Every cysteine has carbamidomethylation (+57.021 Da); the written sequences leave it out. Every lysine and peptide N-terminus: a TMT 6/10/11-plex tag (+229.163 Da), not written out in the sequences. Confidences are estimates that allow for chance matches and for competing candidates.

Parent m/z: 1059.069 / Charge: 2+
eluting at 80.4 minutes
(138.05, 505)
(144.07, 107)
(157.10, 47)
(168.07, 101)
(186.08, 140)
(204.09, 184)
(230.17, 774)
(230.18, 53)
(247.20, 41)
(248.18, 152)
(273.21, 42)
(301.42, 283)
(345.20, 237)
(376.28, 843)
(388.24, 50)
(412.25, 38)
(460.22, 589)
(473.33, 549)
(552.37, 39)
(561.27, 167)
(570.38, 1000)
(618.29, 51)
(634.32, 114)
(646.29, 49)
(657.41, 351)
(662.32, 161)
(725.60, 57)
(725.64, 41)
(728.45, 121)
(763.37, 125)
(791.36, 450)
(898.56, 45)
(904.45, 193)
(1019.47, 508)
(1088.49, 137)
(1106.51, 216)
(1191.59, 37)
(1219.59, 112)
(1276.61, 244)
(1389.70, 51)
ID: DDTTELDSLGLASPPK (confidence 99%)
PTMs: only the fixed ones; Elemental formula: C86[13C]8H155N19[15N]2O33; Monoisotopic mass: 2116.1305 Da; Source protein: Predicted gene, 56451 (Gm56451, A0A338P6I9); Observed mass: 2116.123 Da
Interpreted peaks: {"y1": 376.28, "y2": 473.33, "y3": 570.38, "y4": 657.41, "y5": 728.45, "y7": 898.56, "b1": 345.20, "b2": 460.22, "b3": 561.27, "b4": 662.32, "b5": 791.36, "b6": 904.45, "b7": 1019.47, "b8": 1106.51, "b9": 1219.59, "b10": 1276.61, "b11": 1389.70, "y3-H2O": 552.37, "b8-H2O": 1088.49, "a4": 634.32, "a5": 763.37, "a9": 1191.59, "whole tag": 230.17}

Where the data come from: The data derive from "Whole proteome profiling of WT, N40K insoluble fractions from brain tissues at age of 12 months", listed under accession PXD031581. The specimen is from Mus musculus. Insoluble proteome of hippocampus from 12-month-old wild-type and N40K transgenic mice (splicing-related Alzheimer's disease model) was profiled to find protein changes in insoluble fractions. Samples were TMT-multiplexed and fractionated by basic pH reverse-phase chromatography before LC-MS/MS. Sample conditions: run type: fraction series; material: hippocampus; time: 12 months of age; extract: RIPA-insoluble fraction (8 M urea, 2% SDS); tmt mix: wild type and N40K transgenic; fraction: 30. Digestion protease: trypsin. Tandem mass spectra were obtained on Q Exactive HF by means of HCD fragmentation.